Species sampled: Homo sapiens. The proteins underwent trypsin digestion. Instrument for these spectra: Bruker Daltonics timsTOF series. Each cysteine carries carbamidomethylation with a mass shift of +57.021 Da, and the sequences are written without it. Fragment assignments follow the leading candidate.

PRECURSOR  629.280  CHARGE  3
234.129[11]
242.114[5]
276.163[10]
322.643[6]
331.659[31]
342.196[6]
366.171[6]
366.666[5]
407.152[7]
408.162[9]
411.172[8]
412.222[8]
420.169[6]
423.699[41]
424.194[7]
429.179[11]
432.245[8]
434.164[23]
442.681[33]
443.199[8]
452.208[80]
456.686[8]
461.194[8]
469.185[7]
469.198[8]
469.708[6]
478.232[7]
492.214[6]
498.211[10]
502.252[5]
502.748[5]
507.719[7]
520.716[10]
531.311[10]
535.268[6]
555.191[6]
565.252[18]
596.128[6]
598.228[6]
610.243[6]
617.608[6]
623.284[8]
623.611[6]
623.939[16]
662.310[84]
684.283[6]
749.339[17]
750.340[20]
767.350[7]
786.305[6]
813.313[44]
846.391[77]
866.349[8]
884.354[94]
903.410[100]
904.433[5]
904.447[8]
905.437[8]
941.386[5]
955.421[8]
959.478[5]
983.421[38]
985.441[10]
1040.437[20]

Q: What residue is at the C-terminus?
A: That is arginine (R).

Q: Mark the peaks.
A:
mz,ion
276.163,y2 +TR
478.232,y4 +SD
565.252,y5 +S
662.310,y6 +P
331.659,y6²⁺
749.339,y7 +S
846.391,y8 +P
423.699,y8²⁺
903.410,y9 +G
452.208,y9²⁺
469.185,b4
598.228,b5 +E
813.313,b7 +TN
884.354,b8 +A
442.681,b8²⁺
983.421,b9 +V
492.214,b9²⁺
1040.437,b10 +G
461.194,y4-NH3
366.171,y7-H2O²⁺
366.666,y7-NH3²⁺
443.199,y9-H2O²⁺
985.441,y10-NH3
866.349,b8-H2O
434.164,b8-NH3²⁺
955.421,a9
623.284,precursor-H2O³⁺
623.611,precursor-NH3³⁺
242.114,int. GPS

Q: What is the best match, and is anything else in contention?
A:
1. AEHMETNAVGPSPSSDTR [99%]

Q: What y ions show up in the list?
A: y2, y4, y5, y6, y7, y8 and y9.

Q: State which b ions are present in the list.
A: b4, b5, b7, b8, b9 and b10.